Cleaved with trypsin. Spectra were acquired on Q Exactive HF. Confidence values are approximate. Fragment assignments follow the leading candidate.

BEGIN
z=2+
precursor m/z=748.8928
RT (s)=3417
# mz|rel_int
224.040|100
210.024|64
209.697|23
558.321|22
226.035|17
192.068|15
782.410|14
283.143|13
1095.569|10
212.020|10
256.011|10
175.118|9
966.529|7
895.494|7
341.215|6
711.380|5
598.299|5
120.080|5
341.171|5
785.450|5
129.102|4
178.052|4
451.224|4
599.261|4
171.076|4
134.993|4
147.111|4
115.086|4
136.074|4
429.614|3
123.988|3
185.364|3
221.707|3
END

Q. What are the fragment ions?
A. 175.118: y1, 451.224: y3, 598.299: y4, 711.380: y5, 782.410: y6, 895.494: y7, 966.529: y8, 1095.569: y9, 115.086: a2, 120.080: F immonium

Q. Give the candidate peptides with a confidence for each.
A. {"AATSAEAIALFFER": "very high, 99%"}

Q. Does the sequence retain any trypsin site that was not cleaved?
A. Zero.

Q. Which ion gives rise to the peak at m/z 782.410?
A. mz=782.410; ion=y6; description=the last 6 residues (ALFFER), charge 1+